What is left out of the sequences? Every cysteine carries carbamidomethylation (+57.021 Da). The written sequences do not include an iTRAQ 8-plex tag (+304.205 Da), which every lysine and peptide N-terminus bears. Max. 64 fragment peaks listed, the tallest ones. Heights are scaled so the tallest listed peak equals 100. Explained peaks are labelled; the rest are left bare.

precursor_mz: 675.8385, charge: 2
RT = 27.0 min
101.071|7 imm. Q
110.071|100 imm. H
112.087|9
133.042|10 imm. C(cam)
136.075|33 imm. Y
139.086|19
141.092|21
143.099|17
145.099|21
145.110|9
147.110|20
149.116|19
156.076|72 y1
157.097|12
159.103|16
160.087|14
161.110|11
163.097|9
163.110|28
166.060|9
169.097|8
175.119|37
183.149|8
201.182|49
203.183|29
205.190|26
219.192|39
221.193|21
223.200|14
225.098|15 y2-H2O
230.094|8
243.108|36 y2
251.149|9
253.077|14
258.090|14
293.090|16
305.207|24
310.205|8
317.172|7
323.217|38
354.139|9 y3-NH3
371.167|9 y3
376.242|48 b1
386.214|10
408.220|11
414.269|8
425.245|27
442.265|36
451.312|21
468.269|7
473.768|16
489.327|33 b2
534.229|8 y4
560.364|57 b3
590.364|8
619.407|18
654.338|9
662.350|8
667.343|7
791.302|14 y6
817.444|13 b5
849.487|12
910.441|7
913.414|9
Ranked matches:
1. ALAPCYQSH (99%)
Formula: C52[13C]7H91N16[15N]O17S
Matched intensity: 36%
Backbone bonds with an ion: 7 of 8
Measured neutral mass: 1349.662 Da
Order not shown by the fragments: P4-C5

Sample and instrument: Species: Penaeus vannamei. The digesting enzyme was trypsin. The peptides were measured on Q Exactive HF.